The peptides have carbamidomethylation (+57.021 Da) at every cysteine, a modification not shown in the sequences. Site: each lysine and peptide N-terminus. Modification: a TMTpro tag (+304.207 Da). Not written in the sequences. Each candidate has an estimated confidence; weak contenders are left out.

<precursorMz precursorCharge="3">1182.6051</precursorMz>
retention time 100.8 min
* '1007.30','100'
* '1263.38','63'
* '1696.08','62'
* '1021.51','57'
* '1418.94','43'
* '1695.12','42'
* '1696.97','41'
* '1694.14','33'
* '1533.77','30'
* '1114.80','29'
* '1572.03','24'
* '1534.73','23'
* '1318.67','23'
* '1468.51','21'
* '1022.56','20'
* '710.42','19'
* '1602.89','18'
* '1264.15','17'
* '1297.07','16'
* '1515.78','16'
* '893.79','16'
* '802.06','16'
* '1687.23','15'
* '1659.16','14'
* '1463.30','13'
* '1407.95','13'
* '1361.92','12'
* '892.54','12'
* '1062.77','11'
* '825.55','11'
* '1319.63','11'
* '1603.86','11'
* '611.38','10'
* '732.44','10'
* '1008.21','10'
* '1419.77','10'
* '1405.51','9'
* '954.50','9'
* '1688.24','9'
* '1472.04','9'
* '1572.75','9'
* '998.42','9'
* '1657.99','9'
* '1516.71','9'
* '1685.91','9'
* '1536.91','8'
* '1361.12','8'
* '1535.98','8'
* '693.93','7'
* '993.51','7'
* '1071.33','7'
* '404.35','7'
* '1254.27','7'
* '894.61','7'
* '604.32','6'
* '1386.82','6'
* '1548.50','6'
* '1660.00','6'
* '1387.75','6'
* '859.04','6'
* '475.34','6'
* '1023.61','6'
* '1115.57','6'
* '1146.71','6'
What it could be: {"VAEQCEPAESQPEALSEKEDVCK": "99%"}
Monoisotopic mass: 3544.7847 Da
Precursor mass error: +2.5 ppm
Bond coverage: 17 of 22
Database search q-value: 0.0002
Organism: Homo sapiens
Precursor neutral mass: 3544.793 Da
Order not shown by the fragments: P7-E9, P12-L15
Explained peaks: b1 404.35, b2 475.34, b3 604.32, y2 611.38, y6(2+) 693.93, y3 710.42, b4 732.44, y8(2+) 802.06, y4 825.55, b5 892.54, y5 954.50, a6 993.51, y12(2+) 1007.30, b6 1021.51, b6+i 1022.56, y13(2+) 1071.33, y14(2+) 1114.80, y17-H2O(2+) 1254.27, y17(2+) 1263.38, b18(2+) 1297.07, b9 1318.67, b9+i 1319.63, b19(2+) 1361.12, y6 1386.82, y19(2+) 1407.95, b20(2+) 1418.94, b21(2+) 1468.51, y20(2+) 1472.04, y7 1515.78, y7+i 1516.71, b11 1533.77, b11+i 1534.73, b22(2+) 1548.50, y22(2+) 1572.03, y8 1602.89, y8+i 1603.86

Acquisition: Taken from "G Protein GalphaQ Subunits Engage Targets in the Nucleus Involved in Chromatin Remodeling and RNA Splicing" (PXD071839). The sample comes from Homo sapiens. The sample: strain: HEK293A; material: cells; extract: streptavidin pulldown of biotinylated proteins; multiplexed conditions: Galphaq(Q209L)-TurboID, Galphaq(wild type)-TurboID, TurboID-CaaX control. Proteolysis was carried out with trypsin. Acquisition: CID on Orbitrap Fusion. The fragment scans are low resolution (about ±0.5 m/z).